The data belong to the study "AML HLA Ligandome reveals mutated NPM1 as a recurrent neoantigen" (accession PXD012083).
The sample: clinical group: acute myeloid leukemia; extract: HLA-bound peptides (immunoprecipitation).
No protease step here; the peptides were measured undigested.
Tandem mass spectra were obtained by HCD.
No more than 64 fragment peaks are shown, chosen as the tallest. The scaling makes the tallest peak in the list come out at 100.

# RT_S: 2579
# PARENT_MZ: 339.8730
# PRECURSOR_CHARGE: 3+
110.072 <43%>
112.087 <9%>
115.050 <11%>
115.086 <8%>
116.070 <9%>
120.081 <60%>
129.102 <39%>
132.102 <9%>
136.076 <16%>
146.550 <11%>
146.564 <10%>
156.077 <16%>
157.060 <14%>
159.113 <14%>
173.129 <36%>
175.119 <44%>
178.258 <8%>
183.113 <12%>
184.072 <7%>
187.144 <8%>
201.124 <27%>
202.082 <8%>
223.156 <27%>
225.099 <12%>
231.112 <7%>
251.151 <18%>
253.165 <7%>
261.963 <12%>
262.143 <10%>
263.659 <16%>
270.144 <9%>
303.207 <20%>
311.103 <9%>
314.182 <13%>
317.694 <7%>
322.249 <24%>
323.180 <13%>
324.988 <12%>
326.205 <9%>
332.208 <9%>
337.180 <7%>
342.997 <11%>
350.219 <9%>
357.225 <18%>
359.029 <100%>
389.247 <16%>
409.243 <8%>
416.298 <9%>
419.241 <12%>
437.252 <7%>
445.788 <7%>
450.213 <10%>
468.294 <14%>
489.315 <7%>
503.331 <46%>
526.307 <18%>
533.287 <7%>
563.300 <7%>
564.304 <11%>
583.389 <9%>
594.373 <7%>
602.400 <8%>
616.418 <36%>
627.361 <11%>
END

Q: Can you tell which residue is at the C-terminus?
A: Residue: arginine (R).

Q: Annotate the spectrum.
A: {"175.119": "y1 +R", "416.298": "y3 +IK", "503.331": "y4 +S", "616.418": "y5 +I", "202.082": "b2 +SN", "184.072": "b2-H2O", "112.087": "imm R-NH3"}

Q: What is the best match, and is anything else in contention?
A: SNSLISIKR (confidence 85%); else SINSIKSRL (confidence 10%)
Different peptides fit this precursor.

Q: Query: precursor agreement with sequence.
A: Theoretical m/z 339.8732; mass error -0.7 ppm.

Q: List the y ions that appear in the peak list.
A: y1, y3, y4 and y5.

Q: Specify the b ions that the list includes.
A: b2.